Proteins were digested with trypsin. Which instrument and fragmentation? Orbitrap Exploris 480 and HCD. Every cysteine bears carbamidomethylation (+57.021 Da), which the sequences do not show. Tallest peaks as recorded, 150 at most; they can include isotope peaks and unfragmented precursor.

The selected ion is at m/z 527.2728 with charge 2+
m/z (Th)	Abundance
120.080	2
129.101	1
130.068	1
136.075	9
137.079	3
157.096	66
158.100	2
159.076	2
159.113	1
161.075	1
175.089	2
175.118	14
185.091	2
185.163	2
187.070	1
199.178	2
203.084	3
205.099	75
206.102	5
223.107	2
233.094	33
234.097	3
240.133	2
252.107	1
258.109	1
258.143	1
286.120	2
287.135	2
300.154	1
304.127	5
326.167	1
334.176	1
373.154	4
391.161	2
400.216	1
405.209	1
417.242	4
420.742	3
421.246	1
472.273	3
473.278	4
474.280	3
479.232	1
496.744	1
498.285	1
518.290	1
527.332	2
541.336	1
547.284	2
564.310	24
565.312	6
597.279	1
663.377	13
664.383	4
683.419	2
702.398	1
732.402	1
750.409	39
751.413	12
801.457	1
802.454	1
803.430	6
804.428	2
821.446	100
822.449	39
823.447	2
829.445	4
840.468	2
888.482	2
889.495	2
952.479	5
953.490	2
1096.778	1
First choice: TMASVFIER
Match probability: 0.99
Elemental formula: C46H76N12O14S
Monoisotopic mass: 1052.5325 Da
Mass error: -1.3 ppm
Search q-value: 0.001
Observed mass: 1052.531 Da
Peptide ends: one end was not made by the enzyme
Order not shown by the fragments: I7-E8
Assignments: imm(F) at 120.080, AS internal at 159.076, MA-CO internal at 175.089, y1 at 175.118, MA internal at 203.084, a2 at 205.099, a2 M+1 at 206.102, b2 at 233.094, b2 M+1 at 234.097, ASV-H2O internal at 240.133, ASV internal at 258.143, b3-H2O at 286.120, y2-NH3 at 287.135, b3 at 304.127, SVF internal at 334.176, b4-H2O at 373.154, b4 at 391.161, y3-NH3 at 400.216, ASVF internal at 405.209, y3 at 417.242, y4-NH3 at 547.284, y4 at 564.310, y4 M+1 at 565.312, y5 at 663.377, y5 M+1 at 664.383, y6-H2O at 732.402, y6 at 750.409, y6 M+1 at 751.413, y7-H2O at 803.430, y7-H2O M+1 at 804.428, y7 at 821.446, y7 M+1 at 822.449, y7 M+2 at 823.447, y8 at 952.479, y8 M+1 at 953.490